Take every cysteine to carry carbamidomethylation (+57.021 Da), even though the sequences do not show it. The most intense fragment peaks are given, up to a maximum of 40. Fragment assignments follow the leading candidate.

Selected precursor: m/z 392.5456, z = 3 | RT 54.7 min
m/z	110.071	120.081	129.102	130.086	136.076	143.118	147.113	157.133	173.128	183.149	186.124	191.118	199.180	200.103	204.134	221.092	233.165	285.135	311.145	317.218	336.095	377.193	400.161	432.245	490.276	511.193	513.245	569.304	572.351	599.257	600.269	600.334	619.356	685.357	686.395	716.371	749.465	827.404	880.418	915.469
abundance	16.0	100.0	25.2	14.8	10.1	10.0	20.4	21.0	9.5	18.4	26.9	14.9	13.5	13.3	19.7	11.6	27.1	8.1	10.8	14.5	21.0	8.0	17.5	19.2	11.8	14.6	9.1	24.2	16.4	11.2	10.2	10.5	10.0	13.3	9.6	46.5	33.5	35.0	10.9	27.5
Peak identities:
147.113 y1 +K
204.134 y2 +G
317.218 y3 +I
432.245 y4 +D
569.304 y5 +H
716.371 y6 +F
915.469 y8 +AQ
129.102 y1-H2O
130.086 y1-NH3
186.124 y2-H2O
827.404 y7-NH3
233.165 a2
200.103 AQ internal
285.135 FH internal
400.161 FHD internal
513.245 FHDI internal
110.071 imm(H)
120.081 imm(F)
Proposed sequence: LFAQFHDIGK [near certain, 99%]
Mods: none; Molecular formula: C56H82N14O14; Monoisotopic mass: 1174.6135 Da; Matched intensity: 61%; Backbone bonds with an ion: 7 of 9; Precursor neutral mass: 1174.615 Da; Order not fixed by the main ion series: L1-F2, A3-Q4

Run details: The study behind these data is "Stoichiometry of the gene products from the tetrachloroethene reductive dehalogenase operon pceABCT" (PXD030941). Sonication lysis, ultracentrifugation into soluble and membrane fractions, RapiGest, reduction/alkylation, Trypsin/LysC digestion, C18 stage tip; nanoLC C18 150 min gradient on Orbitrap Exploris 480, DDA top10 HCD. The proteins had been digested by trypsin. What were the spectra measured on? Orbitrap Exploris 480.